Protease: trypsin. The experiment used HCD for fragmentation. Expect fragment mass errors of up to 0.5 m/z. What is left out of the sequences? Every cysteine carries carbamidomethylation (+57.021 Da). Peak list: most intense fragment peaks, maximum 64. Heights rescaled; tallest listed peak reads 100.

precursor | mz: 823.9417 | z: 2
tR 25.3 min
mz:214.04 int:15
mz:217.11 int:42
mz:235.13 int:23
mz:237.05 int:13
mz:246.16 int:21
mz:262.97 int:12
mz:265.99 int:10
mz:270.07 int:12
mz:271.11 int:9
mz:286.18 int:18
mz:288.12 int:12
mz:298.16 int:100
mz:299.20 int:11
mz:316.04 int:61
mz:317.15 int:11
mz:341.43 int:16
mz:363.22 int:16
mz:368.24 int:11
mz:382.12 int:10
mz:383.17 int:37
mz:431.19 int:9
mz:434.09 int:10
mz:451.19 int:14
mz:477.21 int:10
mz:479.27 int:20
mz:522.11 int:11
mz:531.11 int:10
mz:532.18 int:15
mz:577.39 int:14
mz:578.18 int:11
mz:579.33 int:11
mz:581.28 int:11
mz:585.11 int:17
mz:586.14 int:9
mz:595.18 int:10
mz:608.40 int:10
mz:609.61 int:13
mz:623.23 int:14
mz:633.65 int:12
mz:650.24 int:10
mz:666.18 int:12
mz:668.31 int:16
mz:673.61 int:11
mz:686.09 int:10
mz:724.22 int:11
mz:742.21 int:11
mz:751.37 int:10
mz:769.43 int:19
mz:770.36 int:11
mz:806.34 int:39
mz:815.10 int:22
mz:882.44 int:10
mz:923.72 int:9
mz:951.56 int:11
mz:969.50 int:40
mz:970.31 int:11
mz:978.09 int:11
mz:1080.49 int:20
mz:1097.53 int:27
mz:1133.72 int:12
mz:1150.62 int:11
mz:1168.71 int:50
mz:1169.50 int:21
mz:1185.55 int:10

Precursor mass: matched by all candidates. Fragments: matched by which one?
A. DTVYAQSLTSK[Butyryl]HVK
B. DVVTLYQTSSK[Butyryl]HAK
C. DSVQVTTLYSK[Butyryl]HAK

Candidate A, DTVYAQSLTSK[Butyryl]HVK. Series b and y, matched ions: 15 for A, 1 for B and 3 for C.

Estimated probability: 90%
Annotated peaks: 217.11 b2; 246.16 y2; 288.12 a3; 298.16 b3-H2O; 316.04 b3; 383.17 y3; 451.19 a4; 479.27 b4; 522.11 a5; 532.18 b5-H2O; 581.28 y4; 668.31 y5; 769.43 y6; 770.36 y6 isotope; 815.10 precursor-H2O++; 882.44 y7; 969.50 y8; 970.31 y8 isotope; 1097.53 y9; 1150.62 y10-H2O; 1168.71 y10